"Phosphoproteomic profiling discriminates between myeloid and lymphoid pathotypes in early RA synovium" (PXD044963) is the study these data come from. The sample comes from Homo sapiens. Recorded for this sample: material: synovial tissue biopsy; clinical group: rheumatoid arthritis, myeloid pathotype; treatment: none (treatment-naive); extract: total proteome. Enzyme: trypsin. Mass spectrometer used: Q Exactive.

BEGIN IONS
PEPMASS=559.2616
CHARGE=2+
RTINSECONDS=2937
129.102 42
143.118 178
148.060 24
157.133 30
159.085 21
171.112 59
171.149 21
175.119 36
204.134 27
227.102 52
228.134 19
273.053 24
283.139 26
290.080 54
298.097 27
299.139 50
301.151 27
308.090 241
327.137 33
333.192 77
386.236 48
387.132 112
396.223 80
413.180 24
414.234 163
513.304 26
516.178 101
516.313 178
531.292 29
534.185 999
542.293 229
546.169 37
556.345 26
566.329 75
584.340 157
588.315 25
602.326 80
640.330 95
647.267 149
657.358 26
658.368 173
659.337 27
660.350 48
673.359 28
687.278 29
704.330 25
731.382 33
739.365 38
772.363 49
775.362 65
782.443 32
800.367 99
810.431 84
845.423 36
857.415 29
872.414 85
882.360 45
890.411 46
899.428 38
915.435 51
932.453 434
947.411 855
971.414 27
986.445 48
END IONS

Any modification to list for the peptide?
Yes, the peptide carries carbamidomethylation on C9.

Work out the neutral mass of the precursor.
That works out to 1116.509 Da: (m/z − 1.00728) × 2.

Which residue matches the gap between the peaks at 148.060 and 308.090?
The difference is 160.030, which corresponds to cysteine (C) with carbamidomethylation, residue mass 160.031.

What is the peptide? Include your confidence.
AVGDKLPEC[+57.0215]E
Probability: 99%

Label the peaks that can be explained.
143.118: a2, 148.060: y1, 171.112: b2, 227.102: internal PE, 228.134: b3, 290.080: y2-H2O, 301.151: internal GDK, 308.090: y2, 387.132: internal PEC[+57.0215], 414.234: internal GDKL, 516.178: y4-H2O, 534.185: y4, 556.345: a6, 566.329: b6-H2O, 584.340: b6, 647.267: y5, 775.362: y6, 782.443: a8, 810.431: b8, 947.411: y8